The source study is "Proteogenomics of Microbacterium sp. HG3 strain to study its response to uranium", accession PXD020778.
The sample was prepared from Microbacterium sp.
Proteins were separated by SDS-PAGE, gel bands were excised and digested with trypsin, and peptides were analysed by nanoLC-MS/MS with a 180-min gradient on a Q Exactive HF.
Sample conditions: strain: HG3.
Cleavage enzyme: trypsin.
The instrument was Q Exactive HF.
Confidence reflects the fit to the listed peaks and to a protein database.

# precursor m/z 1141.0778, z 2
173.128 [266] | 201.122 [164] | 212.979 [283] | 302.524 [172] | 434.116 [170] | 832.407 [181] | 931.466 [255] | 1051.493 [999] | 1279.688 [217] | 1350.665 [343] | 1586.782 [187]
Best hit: DSVFFVHVSLVPFMGASGEQK
Probability: 60%
Observed mass: 2280.141 Da
What each peak is: 173.128 = SL-CO internal, 201.122 = SL internal, 832.407 = b7, 931.466 = b8, 1051.493 = y10, 1350.665 = y13, 1586.782 = y15